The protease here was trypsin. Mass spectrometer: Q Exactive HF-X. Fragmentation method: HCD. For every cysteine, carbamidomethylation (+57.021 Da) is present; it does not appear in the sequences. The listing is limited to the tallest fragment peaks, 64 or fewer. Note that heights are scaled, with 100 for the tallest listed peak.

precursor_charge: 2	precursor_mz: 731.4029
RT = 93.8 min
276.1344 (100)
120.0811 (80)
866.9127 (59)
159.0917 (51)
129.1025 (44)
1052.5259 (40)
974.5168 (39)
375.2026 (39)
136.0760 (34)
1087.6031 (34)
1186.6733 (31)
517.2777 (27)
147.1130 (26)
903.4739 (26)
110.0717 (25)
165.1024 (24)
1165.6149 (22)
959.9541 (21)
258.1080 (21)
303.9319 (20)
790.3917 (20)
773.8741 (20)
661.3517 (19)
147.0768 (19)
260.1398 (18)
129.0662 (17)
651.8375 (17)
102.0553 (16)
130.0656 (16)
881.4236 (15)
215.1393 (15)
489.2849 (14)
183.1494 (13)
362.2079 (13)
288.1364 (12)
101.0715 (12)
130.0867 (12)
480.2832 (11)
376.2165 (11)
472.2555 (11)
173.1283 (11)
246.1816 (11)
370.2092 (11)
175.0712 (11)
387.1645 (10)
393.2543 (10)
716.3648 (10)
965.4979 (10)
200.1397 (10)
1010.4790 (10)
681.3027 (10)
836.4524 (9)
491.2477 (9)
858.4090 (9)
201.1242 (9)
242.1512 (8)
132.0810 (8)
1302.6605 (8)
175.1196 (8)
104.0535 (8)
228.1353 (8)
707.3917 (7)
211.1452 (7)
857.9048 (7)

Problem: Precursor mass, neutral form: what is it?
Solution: The calculation (m/z − 1.00728) × 2 returns 1460.791 Da.

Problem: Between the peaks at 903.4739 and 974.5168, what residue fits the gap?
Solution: Between the peaks lies a gap of 71.0429, matching alanine (A), for which the residue mass is 71.0371.

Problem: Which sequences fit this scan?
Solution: FQVIAIEGLDATGK
Reliability: 99%

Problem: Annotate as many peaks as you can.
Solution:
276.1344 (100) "b2"
120.0811 (80) "immonium F"
866.9127 (59) "n/a"
159.0917 (51) "n/a"
129.1025 (44) "y1-H2O"
1052.5259 (40) "n/a"
974.5168 (39) "y10"
375.2026 (39) "b3"
136.0760 (34) "n/a"
1087.6031 (34) "y11"
1186.6733 (31) "y12"
517.2777 (27) "n/a"
147.1130 (26) "y1"
903.4739 (26) "y9"
110.0717 (25) "n/a"
165.1024 (24) "n/a"
1165.6149 (22) "n/a"
959.9541 (21) "n/a"
258.1080 (21) "n/a"
303.9319 (20) "n/a"
790.3917 (20) "y8"
773.8741 (20) "n/a"
661.3517 (19) "y7"
147.0768 (19) "n/a"
260.1398 (18) "n/a"
129.0662 (17) "n/a"
651.8375 (17) "n/a"
102.0553 (16) "immonium E"
130.0656 (16) "n/a"
881.4236 (15) "n/a"
215.1393 (15) "n/a"
489.2849 (14) "n/a"
183.1494 (13) "n/a"
362.2079 (13) "n/a"
288.1364 (12) "n/a"
101.0715 (12) "immonium Q"
130.0867 (12) "y1-NH3"
480.2832 (11) "n/a"
376.2165 (11) "y4"
472.2555 (11) "n/a"
173.1283 (11) "n/a"
246.1816 (11) "n/a"
370.2092 (11) "n/a"
175.0712 (11) "n/a"
387.1645 (10) "n/a"
393.2543 (10) "n/a"
716.3648 (10) "n/a"
965.4979 (10) "n/a"
200.1397 (10) "n/a"
1010.4790 (10) "n/a"
681.3027 (10) "n/a"
836.4524 (9) "n/a"
491.2477 (9) "y5"
858.4090 (9) "n/a"
201.1242 (9) "n/a"
242.1512 (8) "n/a"
132.0810 (8) "n/a"
1302.6605 (8) "n/a"
175.1196 (8) "n/a"
104.0535 (8) "n/a"
228.1353 (8) "n/a"
707.3917 (7) "n/a"
211.1452 (7) "n/a"
857.9048 (7) "n/a"
Likely also present: SSTWWDEHLSEENLSFVK/3 at m/z 732.01, with b2 175.0712, y2 246.1816, y4 480.2832, y7 836.4524, y8 965.4979, y9 1052.5259, y10 1165.6149